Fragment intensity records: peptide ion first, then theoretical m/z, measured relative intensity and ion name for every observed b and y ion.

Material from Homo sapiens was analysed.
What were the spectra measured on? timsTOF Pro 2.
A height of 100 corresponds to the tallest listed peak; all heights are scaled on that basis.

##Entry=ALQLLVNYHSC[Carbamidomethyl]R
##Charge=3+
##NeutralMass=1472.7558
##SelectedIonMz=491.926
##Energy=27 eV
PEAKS
335.150 42 y2;
418.677 63 y6^2;
422.182 35 y3;
426.271 13 b4;
468.211 17 y7^2;
524.753 42 y8^2;
559.241 100 y4;
581.295 5 y9^2;
722.304 34 y5;
836.347 26 y6;
935.415 27 y7;
1048.499 35 y8
END

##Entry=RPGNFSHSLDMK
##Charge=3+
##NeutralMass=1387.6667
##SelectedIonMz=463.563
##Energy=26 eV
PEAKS
278.153 67 y2;
398.696 100 b7^2;
498.754 71 b9^2;
506.264 46 y4;
556.268 66 b10^2;
572.294 18 b5;
796.385 29 b7
END

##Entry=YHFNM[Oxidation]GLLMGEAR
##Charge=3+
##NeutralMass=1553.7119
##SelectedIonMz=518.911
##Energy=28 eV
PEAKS
301.130 93 b2;
355.142 77 b5^2;
563.261 100 y5;
676.345 64 y6;
766.298 56 b6;
879.382 72 b7
END

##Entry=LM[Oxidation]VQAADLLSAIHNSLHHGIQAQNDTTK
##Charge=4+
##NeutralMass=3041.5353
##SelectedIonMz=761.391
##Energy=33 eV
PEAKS
261.127 55 b2;
349.208 93 y3;
488.254 47 b4;
578.278 75 y5;
606.802 100 y11^2;
630.328 61 b6;
675.331 51 y12^2;
690.371 57 b13^2;
745.355 48 b7;
777.374 32 y7;
832.411 51 y15^2;
858.439 33 b8;
900.940 42 y16^2;
915.980 80 b17^2;
993.001 62 y18^2;
1018.516 43 y9;
1036.517 60 y19^2;
1075.538 35 y10;
1093.059 65 y20^2;
1278.152 53 y24^2;
1342.181 87 y25^2
END

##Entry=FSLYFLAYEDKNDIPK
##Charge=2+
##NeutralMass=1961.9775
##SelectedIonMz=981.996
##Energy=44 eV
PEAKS
511.255 100 b4;
658.324 62 b5;
829.441 35 y7;
842.445 61 b7;
958.484 91 y8;
1005.508 7 b8;
1121.547 69 y9;
1192.584 7 y10;
1305.668 89 y11
END

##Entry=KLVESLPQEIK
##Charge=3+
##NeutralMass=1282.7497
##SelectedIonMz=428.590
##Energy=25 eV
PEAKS
389.239 66 y3;
517.298 33 y4;
557.329 100 b5;
614.351 54 y5;
670.413 33 b6
END

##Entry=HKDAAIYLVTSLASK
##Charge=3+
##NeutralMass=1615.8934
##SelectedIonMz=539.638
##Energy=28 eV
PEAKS
305.182 34 y3;
381.188 13 b3;
409.753 5 y8^2;
418.266 30 y4;
452.225 17 b4;
456.751 38 b8^2;
505.298 17 y5;
506.285 31 b9^2;
523.262 29 b5;
547.826 29 y10^2;
606.346 85 y6;
636.346 27 b6;
705.414 100 y7;
799.410 56 b7;
818.498 31 y8;
912.494 22 b8;
981.562 12 y9;
1011.562 22 b9
END